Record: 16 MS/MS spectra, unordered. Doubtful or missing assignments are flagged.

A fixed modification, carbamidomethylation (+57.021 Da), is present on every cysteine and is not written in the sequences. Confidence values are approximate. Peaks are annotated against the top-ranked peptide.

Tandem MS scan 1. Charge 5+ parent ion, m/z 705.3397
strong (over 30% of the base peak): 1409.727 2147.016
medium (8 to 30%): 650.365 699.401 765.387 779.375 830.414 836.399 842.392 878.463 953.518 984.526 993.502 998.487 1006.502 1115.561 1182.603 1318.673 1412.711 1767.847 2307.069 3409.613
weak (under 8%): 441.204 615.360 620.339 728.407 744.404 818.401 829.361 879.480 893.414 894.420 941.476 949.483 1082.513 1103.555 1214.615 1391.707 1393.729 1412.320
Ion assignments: 650.37: y5; 765.39: y6; 878.46: y7; 993.50: y8; 1318.67: y11; 2147.02: y18; 2307.07: y19; 3409.61: y31; 779.38: b8; 949.48: b10; 1006.50: b11; 1103.56: b12; 830.41: y14-H2O(2+); 441.20: int PDLD
Best hit: LGVGEHADVAGPICPEDKTEEPDLDIDAEFRK (0.90)
Error: +0.0 ppm; Bonds covered: 12 of 31; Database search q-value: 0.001

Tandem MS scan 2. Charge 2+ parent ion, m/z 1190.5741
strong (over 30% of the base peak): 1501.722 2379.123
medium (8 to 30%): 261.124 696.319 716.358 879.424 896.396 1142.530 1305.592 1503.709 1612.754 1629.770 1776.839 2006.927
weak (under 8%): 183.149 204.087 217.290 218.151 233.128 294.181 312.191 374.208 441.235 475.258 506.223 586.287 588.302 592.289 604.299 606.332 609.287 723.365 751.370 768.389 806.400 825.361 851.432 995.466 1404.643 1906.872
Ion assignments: 218.15: y2; 609.29: y5; 696.32: y6; 825.36: y7; 896.40: y8; 995.47: y9; 1142.53: y10; 1305.59: y11; 1404.64: y12; 1501.72: y13; 1629.77: y14; 1776.84: y15; 2006.93: y17; 261.12: b2; 374.21: b3; 475.26: b4; 604.30: b5; 751.37: b6; 879.42: b7; 1612.75: y14-NH3; 806.40: y14-H2O(2+); 586.29: b5-H2O; 233.13: a2; 723.37: a6; 851.43: a7; 294.18: int PIT-H2O; 312.19: int PIT; 441.24: int PITE; 506.22: int TEFQ; 588.30: int PITEF; 716.36: int PITEFQ
Best hit: YPITEFQPVYFVAESFEDAK (0.99)
Error: +1.1 ppm; Bonds covered: 15 of 19; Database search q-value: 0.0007

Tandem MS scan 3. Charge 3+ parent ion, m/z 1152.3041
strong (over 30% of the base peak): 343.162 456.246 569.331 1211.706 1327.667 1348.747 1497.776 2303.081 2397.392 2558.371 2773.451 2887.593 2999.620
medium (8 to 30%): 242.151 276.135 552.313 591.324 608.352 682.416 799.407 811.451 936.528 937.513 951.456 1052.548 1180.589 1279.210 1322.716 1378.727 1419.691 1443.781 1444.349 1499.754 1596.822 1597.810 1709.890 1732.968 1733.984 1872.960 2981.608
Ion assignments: 1211.71: y11; 1348.75: y12; 1732.97: y16; 2397.39: y22; 1279.21: y23(2+); 1322.72: y24(2+); 2773.45: y25; 1443.78: y26(2+); 2999.62: y27; 343.16: b3; 456.25: b4; 569.33: b5; 682.42: b6; 811.45: b7; 1378.73: y25-NH3(2+); 2981.61: y27-H2O; 552.31: b5-NH3; 242.15: int QI; 1733.98: y16 13C
Best hit: DVQIILESCPNQVILGTILHPNGNITELLLK (0.90)
Error: -0.0 ppm; Bonds covered: 10 of 30; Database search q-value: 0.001

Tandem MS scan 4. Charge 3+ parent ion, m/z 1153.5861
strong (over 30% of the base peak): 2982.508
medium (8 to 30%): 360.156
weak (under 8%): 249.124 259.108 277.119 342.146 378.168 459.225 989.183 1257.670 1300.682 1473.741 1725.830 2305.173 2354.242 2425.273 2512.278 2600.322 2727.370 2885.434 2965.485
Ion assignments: 1257.67: y11; 1473.74: y13; 2354.24: y21; 2425.27: y22; 2512.28: y23; 2727.37: y25; 2885.43: y27; 2982.51: y28; 277.12: b2; 378.17: b3; 2965.49: y28-NH3; 259.11: b2-H2O; 360.16: b3-H2O; 459.23: b4-H2O; 249.12: a2
Best hit: EFTVPGTQSSATIQGLRPDTDYTITLYAVTGR (0.90)
Error: -0.0 ppm; Bonds covered: 10 of 31; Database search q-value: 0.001

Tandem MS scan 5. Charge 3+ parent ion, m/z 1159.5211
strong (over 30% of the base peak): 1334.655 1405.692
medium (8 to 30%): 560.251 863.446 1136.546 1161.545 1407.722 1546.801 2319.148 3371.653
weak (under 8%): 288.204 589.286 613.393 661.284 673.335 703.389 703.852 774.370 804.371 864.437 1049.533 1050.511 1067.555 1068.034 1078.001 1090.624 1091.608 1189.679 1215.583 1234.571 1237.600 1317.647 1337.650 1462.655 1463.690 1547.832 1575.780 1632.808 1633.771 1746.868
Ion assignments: 288.20: y2; 863.45: y8; 1049.53: y9; 1136.55: y10; 1237.60: y11; 1334.66: y12; 1405.69: y13; 1575.78: y15; 560.25: b5; 673.34: b6; 804.37: b7
Best hit: KDCGVLMGNWSNCYTDGIAPTSWCGSSAILR (0.90)
Error: -0.1 ppm; Bonds covered: 11 of 30; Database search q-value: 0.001

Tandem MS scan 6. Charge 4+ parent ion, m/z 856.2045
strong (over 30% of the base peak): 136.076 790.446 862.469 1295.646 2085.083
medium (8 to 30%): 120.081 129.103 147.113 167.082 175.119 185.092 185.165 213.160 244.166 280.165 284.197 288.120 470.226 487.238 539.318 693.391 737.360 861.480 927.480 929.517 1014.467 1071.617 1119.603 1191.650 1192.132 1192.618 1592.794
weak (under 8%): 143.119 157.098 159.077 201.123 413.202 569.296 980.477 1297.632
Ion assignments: 147.11: y1; 244.17: y2; 539.32: y5; 693.39: y7; 790.45: y8; 861.48: y9; 1071.62: y11; 2085.08: y20; 213.16: b2; 284.20: b3; 927.48: b10; 129.10: y1-H2O; 1119.60: b12-H2O; 185.17: a2; 157.10: int PS-CO; 167.08: int PS-H2O; 185.09: int PS; 201.12: int SL; 413.20: int LPSD
Best hit: VIAINAAGCGLPSLPSDIVACRDPIAPPGPPTPK (0.90)
Error: -0.3 ppm; Bonds covered: 11 of 33; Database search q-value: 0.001

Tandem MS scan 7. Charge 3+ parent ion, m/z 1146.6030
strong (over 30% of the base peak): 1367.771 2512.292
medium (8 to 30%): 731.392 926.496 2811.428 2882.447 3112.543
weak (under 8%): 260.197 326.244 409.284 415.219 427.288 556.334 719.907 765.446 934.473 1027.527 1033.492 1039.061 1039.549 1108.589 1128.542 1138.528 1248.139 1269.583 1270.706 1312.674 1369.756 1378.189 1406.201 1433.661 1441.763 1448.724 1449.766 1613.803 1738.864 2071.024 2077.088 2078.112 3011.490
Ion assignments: 260.20: y2; 765.45: y6; 1270.71: y11; 1367.77: y12; 719.91: y13(2+); 2077.09: y18; 1039.06: y18(2+); 2512.29: y22; 2811.43: y25; 1406.20: y25(2+); 2882.45: y26; 1441.76: y26(2+); 3011.49: y27; 3112.54: y28; 326.24: b3; 427.29: b4; 556.33: b5; 926.50: b9; 2071.02: b19; 1248.14: y22-NH3(2+); 409.28: b4-H2O; 934.47: b17-H2O(2+); 415.22: int ITEA
Best hit: VIITEAGNQPNSHPIQWNAPPSAHITQYILK (0.90)
Error: -0.6 ppm; Bonds covered: 11 of 30; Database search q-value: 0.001

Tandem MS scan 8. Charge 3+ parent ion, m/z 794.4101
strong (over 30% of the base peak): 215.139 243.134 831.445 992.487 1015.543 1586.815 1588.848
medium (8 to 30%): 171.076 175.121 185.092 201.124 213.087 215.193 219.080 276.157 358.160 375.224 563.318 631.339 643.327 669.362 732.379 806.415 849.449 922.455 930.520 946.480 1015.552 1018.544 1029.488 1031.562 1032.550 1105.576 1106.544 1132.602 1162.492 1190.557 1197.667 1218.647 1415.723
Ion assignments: 276.16: y2; 375.22: y3; 732.38: y6; 831.45: y7; 930.52: y8; 1031.56: y9; 1132.60: y10; 243.13: b2; 643.33: b6; 946.48: b9; 215.14: a2; 358.16: int VEE
Best hit: LEATEVTTTTTTTTVVEEVVEK (0.90)
Error: -1.0 ppm; Bonds covered: 10 of 21; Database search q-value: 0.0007

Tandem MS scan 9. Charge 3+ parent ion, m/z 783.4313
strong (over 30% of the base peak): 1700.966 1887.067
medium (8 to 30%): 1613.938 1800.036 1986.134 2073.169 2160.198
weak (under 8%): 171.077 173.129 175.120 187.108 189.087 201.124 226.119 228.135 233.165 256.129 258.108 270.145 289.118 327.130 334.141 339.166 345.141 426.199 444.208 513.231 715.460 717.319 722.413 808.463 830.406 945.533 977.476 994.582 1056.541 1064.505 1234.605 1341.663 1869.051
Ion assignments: 175.12: y1; 715.46: y6; 722.41: y13(2+); 1613.94: y15; 1700.97: y16; 1800.04: y17; 1887.07: y18; 1986.13: y19; 2073.17: y20; 2160.20: y21; 189.09: b2; 1869.05: y18-H2O; 171.08: b2-H2O; 258.11: b3-H2O; 345.14: b4-H2O; 444.21: b5-H2O; 173.13: int SL-CO; 187.11: int SV; 201.12: int SL; 228.14: int LN
Best hit: TSSSVSVSGLNVSLLSDLSALRR (0.90)
Error: +0.6 ppm; Bonds covered: 10 of 22; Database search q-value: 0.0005

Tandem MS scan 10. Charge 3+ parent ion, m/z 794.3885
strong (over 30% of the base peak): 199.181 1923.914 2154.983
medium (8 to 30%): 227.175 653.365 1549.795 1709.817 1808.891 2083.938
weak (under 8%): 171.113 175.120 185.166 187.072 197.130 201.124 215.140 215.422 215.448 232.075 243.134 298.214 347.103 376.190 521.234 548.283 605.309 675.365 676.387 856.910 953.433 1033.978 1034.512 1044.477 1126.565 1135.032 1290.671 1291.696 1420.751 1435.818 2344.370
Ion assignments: 175.12: y1; 653.37: y10(2+); 1420.75: y11; 1549.80: y12; 1709.82: y13; 1808.89: y14; 1923.91: y15; 2083.94: y16; 2154.98: y17; 227.18: b2; 298.21: b3; 1033.98: y16-NH3(2+); 199.18: a2; 171.11: int IG; 232.08: int AC; 347.10: int ACD
Best hit: LIACDVCEDFINIGRPFWR (0.99)
Error: -0.8 ppm; Bonds covered: 9 of 18; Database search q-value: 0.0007

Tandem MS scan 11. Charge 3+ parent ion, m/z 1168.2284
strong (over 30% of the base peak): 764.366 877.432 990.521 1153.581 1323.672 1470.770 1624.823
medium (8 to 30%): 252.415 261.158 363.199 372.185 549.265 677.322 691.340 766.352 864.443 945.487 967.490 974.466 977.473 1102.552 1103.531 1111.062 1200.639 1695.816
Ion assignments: 363.20: y3; 549.27: y5; 677.32: y6; 764.37: y7; 877.43: y8; 990.52: y9; 1153.58: y10; 1323.67: y12; 1470.77: y13; 864.44: y16(2+); 372.19: b4; 974.47: b10; 1103.53: b11-H2O; 261.16: int LF
Best hit: ATAQPFDATAFSTTYSDSGLFGLYIISQADSTR (0.90)
Error: +1.6 ppm; Bonds covered: 12 of 32; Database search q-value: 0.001

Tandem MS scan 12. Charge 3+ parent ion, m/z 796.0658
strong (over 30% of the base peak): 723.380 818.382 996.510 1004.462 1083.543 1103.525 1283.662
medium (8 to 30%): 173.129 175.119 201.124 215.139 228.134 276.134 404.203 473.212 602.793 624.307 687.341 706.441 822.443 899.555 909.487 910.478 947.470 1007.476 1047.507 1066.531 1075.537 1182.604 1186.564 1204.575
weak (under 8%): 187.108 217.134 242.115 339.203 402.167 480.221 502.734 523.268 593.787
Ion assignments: 175.12: y1; 523.27: y4; 624.31: y5; 723.38: y6; 822.44: y7; 909.49: y8; 996.51: y9; 1083.54: y10; 1182.60: y11; 1283.66: y12; 687.34: b6; 818.38: b7; 1004.46: b8; 502.73: b8(2+); 1103.53: b9; 1204.58: b10; 602.79: b10(2+); 1186.56: b10-H2O; 593.79: b10-H2O(2+); 1075.54: a9; 173.13: int SI-CO; 187.11: int VS; 201.12: int SI; 215.14: int IT
Best hit: RDSITNMWVTVSSSVVTNSFR (0.99)
Error: +0.4 ppm; Bonds covered: 13 of 20; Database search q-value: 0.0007

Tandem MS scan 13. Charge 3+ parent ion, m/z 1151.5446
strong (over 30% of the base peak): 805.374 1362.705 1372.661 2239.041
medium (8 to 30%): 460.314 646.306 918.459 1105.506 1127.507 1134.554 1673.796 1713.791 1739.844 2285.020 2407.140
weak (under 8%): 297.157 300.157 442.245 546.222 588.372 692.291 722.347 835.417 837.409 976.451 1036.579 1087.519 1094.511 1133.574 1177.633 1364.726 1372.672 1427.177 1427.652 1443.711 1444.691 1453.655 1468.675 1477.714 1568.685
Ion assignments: 646.31: y6; 976.45: y9; 1105.51: y10; 1372.66: y13; 1443.71: y14; 722.35: y14(2+); 1739.84: y17; 300.16: b3; 1713.79: b16; 1468.68: y28-NH3(2+); 297.16: int PAQ
Best hit: VEAEATSEVETVTHTEPAQAPAVETTQPTDDAK (0.60); alternatively something unlisted (0.40)

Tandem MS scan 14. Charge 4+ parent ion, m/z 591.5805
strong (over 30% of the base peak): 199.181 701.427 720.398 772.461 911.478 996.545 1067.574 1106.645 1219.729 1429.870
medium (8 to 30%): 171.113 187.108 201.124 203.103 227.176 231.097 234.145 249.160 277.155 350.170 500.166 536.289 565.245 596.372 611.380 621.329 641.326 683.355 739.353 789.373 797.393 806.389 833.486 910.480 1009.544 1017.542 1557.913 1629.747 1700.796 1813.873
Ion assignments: 565.25: y5; 806.39: y7; 1106.65: b9; 1219.73: b10; 1429.87: b12; 1557.91: b13; 789.37: y7-NH3
Best hit: RLRDPLQLNLPIQQIDTSKD (0.90)
Error: -1.7 ppm; Bonds covered: 5 of 19; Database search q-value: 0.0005

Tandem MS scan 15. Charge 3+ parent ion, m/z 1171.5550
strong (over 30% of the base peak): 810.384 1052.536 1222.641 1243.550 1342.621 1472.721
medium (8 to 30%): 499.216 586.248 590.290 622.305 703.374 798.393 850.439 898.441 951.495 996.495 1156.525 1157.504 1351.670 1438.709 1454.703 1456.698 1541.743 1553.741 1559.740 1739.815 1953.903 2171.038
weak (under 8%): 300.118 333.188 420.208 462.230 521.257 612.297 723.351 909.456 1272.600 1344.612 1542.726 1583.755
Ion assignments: 420.21: y4; 521.26: y5; 622.31: y6; 723.35: y7; 810.38: y8; 909.46: y9; 996.50: y10; 1156.53: y11; 1243.55: y12; 1342.62: y13; 1583.76: y15; 1953.90: y19; 898.44: b9; 1272.60: b12; 1472.72: b14; 1559.74: b15; 2171.04: b21; 1454.70: b14-H2O; 1541.74: b15-H2O; 300.12: int PSD; 499.22: int PSDAQ; 612.30: int PSDAQL
Best hit: AADGLFSVHSWTTVSPSDAQLVSCSVSTTTGESK (0.90)
Error: +0.5 ppm; Bonds covered: 15 of 33; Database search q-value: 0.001

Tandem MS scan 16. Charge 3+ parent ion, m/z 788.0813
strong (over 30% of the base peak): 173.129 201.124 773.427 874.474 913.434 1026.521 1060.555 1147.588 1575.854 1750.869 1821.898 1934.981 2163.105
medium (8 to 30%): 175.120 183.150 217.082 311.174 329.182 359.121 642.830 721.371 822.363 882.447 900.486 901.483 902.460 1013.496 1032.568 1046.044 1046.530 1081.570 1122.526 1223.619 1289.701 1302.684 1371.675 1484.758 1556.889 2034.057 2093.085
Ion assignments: 175.12: y1; 773.43: y7; 874.47: y8; 1060.56: y9; 1147.59: y10; 642.83: y11(2+); 1371.68: y12; 1484.76: y13; 1750.87: y15; 1821.90: y16; 1934.98: y17; 2034.06: y18; 1046.04: y19(2+); 1081.57: y20(2+); 721.37: y20(3+); 201.12: b2; 329.18: b4; 1302.68: b13; 902.46: y16-H2O(2+); 311.17: b4-H2O; 173.13: a2
Best hit: SLAGVIAHEISHSWTGNLVTNR (0.99)
Error: +1.3 ppm; Bonds covered: 14 of 21; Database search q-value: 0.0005

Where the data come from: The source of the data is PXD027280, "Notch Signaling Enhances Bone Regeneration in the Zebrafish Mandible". The sample comes from Danio rerio. The study asks how Notch signaling affects bone regeneration after mandibular injury in zebrafish, using pharmacological Notch inhibition and conditional transgenic Notch stimulation. Proteomics of the regenerating mandible tissue was used to examine how Notch shapes the metabolic landscape of the callus. Homogenized mandible tissue protein (200 µg) digested by FASP with LysC and trypsin, C18 desalted; nanoUPLC 180 min reversed-phase gradient on Q Exactive HF, positive ESI, Top15 data-dependent HCD. The digesting enzyme was trypsin. Acquisition instrument: Q Exactive HF. The peak lists were processed by MaxQuant, which moves fragments of known charge to their 1+ m/z.